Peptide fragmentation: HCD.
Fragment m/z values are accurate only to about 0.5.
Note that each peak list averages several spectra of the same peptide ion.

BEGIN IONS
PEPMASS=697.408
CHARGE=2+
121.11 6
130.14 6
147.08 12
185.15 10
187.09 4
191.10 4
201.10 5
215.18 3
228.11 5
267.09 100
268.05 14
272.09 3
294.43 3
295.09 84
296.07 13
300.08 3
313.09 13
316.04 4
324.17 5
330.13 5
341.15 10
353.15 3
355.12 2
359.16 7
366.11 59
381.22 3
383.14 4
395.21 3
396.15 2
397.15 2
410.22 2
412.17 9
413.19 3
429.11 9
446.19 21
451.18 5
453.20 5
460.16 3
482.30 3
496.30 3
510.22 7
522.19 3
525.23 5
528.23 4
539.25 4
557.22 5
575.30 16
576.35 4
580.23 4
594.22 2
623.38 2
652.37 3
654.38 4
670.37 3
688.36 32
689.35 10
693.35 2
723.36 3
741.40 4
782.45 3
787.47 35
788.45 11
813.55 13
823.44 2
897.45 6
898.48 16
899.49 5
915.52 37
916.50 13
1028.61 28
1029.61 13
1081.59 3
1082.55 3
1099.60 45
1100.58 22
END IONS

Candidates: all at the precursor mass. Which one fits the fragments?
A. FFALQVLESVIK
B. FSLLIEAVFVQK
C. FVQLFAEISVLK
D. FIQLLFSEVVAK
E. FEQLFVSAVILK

A, that is, FFALQVLESVIK. Matches among the b and y ions: 12 for A, 3 for B, 6 for C, 2 for D and 3 for E.

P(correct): 0.99
Peak identities: 147.08 -> y1; 359.16 -> y3; 446.19 -> y4; 575.30 -> y5; 787.47 -> y7; 915.52 -> y8; 1028.61 -> y9; 1099.60 -> y10; 295.09 -> b2; 366.11 -> b3; 130.14 -> y1-NH3; 341.15 -> y3-H2O; 557.22 -> y5-H2O; 670.37 -> y6-H2O; 897.45 -> y8-H2O; 898.48 -> y8-NH3; 1081.59 -> y10-H2O; 267.09 -> a2; 451.18 -> a4; 576.35 -> y5 iso1; 788.45 -> y7 iso1; 899.49 -> y8-NH3 iso1; 916.50 -> y8 iso1; 1029.61 -> y9 iso1; 1100.58 -> y10 iso1